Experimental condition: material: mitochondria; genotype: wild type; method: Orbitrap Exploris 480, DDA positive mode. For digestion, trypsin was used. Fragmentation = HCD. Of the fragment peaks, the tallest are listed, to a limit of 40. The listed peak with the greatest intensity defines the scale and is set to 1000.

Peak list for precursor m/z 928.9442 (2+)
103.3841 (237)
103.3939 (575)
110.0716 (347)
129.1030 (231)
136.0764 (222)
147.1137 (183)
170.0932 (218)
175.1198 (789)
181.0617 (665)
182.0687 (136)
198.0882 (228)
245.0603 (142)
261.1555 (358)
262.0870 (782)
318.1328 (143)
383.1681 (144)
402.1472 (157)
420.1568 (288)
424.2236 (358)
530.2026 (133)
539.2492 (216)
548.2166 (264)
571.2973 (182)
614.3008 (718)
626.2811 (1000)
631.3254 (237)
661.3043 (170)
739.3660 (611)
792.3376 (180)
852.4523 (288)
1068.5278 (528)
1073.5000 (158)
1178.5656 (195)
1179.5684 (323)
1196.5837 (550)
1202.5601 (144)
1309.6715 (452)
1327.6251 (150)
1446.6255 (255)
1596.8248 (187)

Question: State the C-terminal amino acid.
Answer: K, lysine.

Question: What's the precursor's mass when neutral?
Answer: Neutral mass = 2 × (m/z − 1.00728) = 1855.874 Da.

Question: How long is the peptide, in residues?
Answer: Residue count: 16.

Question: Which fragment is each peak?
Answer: 129.10 = y1-H2O, 136.08 = immonium Y, 147.11 = y1, 198.09 = b2-CH4SO, 245.06 = b2-NH3, 261.16 = y2, 262.09 = b2, 402.15 = b4-H2O, 420.16 = b4, 424.22 = y3, 530.20 = b5-H2O, 539.25 = y4, 548.22 = b5, 626.28 = y5, 661.30 = b6, 739.37 = y6, 852.45 = y7, 1068.53 = y9, 1178.57 = y10-H2O, 1179.57 = y10-NH3, 1196.58 = y10, 1309.67 = y11

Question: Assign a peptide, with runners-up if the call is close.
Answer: NM(ox)GTQIQSEIISDYNK
Assignment confidence: confident, 99%